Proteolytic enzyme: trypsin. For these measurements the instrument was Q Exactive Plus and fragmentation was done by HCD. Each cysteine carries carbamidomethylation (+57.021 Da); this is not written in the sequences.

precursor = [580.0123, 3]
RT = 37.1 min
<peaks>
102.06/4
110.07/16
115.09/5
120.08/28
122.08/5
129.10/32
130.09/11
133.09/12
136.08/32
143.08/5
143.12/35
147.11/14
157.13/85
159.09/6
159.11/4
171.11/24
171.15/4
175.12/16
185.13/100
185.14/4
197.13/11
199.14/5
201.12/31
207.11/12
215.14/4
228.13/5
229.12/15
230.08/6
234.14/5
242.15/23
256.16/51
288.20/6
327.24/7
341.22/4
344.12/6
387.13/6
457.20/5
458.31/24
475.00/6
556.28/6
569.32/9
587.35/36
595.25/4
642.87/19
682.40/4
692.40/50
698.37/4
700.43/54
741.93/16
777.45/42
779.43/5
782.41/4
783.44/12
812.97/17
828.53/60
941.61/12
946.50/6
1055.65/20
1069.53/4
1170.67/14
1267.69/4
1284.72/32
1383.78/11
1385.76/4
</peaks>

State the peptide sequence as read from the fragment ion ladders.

The precursor at m/z 580.0123, charge 3+, has a neutral mass of 1737.015 Da.

We read the y series from the C-terminus, starting from water plus a proton (19.018):
y1 175.12: +156.10 = R
y2 288.20: +113.08 = L/I
y4 458.31: +170.11 = a gap that may be A + V, or G + L/I (this step gives no order)
y5 587.35: +129.04 = E
y6 700.43: +113.08 = L/I
y7 828.53: +128.10 = K
y8 941.61: +113.08 = L/I
y9 1055.65: +114.04 = N
y10 1170.67: +115.02 = D
y11 1284.72: +114.05 = N
y12 1383.78: +99.06 = V
From the final y ion to the full peptide (MH+): 354.24 = residues not identified by this step

The b series goes from the N-terminus, and its starting value is a proton (1.007):
b2 185.13: +184.12 = a gap that may be A + L/I (this step gives no order)
b3 256.16: +71.03 = A

b 256.16 plus y 1383.78 differs from the neutral mass plus two protons by 99.09 = V

Reading, N- to C-terminus: [184.12 Da]AVVNDNLKLE[170.11 Da]LR (unresolved stretches are given as masses). L stands for leucine or isoleucine, which have the same mass.

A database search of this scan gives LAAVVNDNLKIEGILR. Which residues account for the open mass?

LA weighs 184.121, for the gap of 184.12.
GI weighs 170.106, for the gap of 170.11.
Its calculated mass is 1737.015 Da, and the precursor gives 1737.015.

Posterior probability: 0.99
Fragment matches: 102.06 Imm-E, 115.09 int AA-CO, 143.08 int AA, 143.12 int AV-CO, 157.13 a(2), 171.11 int AV, 171.15 int VV-CO, 175.12 y(1), 185.13 b(2), 199.14 int VV, 228.13 int NL, 230.08 int ND, 242.15 int AAV, 256.16 b(3), 288.20 y(2), 341.22 int AAVV, 344.12 int NDN, 457.20 int NDNL, 458.31 y(4), 587.35 y(5), 642.87 y(11)²⁺, 692.40 y(12)²⁺, 700.43 y(6), 741.93 y(13)²⁺, 777.45 y(14)²⁺, 812.97 y(15)²⁺, 828.53 y(7), 941.61 y(8), 1055.65 y(9), 1170.67 y(10), 1267.69 y(11)-NH3, 1284.72 y(11), 1383.78 y(12)